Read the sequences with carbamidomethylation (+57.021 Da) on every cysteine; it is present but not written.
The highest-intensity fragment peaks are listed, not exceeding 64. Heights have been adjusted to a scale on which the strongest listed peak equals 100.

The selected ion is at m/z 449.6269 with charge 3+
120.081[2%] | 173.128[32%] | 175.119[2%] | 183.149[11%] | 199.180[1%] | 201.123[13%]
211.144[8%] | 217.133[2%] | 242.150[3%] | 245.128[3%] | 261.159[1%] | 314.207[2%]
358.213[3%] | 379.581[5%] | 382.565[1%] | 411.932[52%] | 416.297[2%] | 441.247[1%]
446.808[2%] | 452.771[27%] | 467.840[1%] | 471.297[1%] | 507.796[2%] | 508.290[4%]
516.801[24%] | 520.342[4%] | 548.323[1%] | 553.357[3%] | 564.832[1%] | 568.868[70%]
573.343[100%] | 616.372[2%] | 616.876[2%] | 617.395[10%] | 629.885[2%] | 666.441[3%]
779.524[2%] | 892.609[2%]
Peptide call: LPPFLIIHLKR, 0.99
Modified residues: none
Formula: C67H111N17O12
Calculated monoisotopic mass: 1345.8598 Da
Precursor mass error: -0.7 ppm
Cleavages seen: 9 of 10
Precursor neutral mass: 1345.859 Da
Order not fixed by the main ion series: L9-K10
Fragment assignments: immonium F (120.081), y1 (175.119), a2 (183.149), b2 (211.144), int PFL (358.213), y9+++ (379.581), y10+++ (411.932), y3 (416.297), y7++ (446.808), int PFLI (471.297), y8++ (520.342), y4 (553.357), y9++ (568.868), y10++ (617.395), y5 (666.441), y6 (779.524), y7 (892.609)

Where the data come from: The sample: run type: standard. Ions fragmented via HCD. Origin: chemical peptide synthesis.